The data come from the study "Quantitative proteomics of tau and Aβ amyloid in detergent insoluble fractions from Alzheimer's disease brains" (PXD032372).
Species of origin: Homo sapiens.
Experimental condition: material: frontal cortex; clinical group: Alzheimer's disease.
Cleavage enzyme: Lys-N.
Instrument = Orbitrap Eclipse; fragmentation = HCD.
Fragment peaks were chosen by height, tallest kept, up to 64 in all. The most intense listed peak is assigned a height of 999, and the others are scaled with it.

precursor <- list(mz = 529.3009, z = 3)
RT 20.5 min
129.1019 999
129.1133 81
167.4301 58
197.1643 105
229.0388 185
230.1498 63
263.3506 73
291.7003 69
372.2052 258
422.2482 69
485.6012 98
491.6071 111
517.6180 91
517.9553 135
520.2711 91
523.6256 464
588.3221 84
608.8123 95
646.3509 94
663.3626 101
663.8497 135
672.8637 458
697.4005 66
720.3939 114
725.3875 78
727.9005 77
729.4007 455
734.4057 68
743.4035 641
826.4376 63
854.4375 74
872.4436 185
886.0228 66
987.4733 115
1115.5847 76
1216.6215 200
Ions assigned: 743.4035 [y6], 523.6256 [parent-NH3+++], 672.8637 [y11++], 729.4007 [y12++], 372.2052 [y6++], 1216.6215 [y10], 872.4436 [y7], 663.8497 [y11-H2O++], 987.4733 [y8], 720.3939 [y12-H2O++], 608.8123 [y10++], 646.3509 [y5], 129.1133 [R immonium], 725.3875 [y6-H2O], 727.9005 [b12++], 854.4375 [y7-H2O], 422.2482 [b7++], 291.7003 [b5-NH3++], 230.1498 [KT internal]
Candidate peptides:
* KLKTKDEPQRETL (confidence 0.99)
Chemical formula: C68H120N20O23
Theoretical neutral mass: 1584.8835 Da
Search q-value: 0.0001
From protein: CD9 antigen (CD9, P21926)
Position in protein: 131-143
Measured neutral mass: 1584.881 Da